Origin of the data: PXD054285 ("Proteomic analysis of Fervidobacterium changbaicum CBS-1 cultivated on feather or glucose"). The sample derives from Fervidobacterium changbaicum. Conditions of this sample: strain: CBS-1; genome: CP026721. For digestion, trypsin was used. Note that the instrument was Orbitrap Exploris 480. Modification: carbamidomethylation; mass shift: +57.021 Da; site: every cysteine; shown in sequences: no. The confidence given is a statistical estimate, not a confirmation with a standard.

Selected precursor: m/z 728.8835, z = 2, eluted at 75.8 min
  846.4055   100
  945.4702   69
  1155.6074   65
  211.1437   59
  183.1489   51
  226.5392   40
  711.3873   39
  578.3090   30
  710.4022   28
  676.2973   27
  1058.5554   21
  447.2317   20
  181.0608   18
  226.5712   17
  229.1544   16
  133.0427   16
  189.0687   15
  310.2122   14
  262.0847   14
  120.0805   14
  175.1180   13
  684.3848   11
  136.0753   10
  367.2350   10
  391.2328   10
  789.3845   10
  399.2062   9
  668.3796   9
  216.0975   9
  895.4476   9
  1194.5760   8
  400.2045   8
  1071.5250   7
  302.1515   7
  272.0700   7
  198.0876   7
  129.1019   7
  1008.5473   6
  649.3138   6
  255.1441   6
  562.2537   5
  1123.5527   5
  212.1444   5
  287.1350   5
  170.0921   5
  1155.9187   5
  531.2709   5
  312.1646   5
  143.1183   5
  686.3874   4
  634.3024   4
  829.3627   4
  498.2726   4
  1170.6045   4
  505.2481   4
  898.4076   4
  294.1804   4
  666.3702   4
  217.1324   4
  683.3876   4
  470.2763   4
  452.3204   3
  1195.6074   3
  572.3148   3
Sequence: MGIPLVGINDSGGAR (99%)
PTMs: none; Calculated mass: 1455.7504 Da; Error: +1.4 ppm; Matched intensity: 58%; Bonds covered: 10 of 14; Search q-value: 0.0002; Protein match: Methylmalonyl-CoA carboxyltransferase (CBS1_05640, A0AAE5XBQ1); Residues: 120-134; Observed mass: 1455.752 Da
Interpreted peaks: y1+ = 175.1180 | internal-IP-CO = 183.1489 | b2+ = 189.0687 | internal-IP = 211.1437 | internal-IP isotope = 212.1444 | b3+ = 302.1515 | internal-PLV = 310.2122 | internal-PLVG = 367.2350 | b4+ = 399.2062 | y5+ = 447.2317 | y6+ = 562.2537 | y12++ = 578.3090 | b7+ = 668.3796 | y7+ = 676.2973 | y8+ = 789.3845 | y9+ = 846.4055 | y10+ = 945.4702 | y11+ = 1058.5554 | y12+ = 1155.6074 | b13-NH3+ = 1194.5760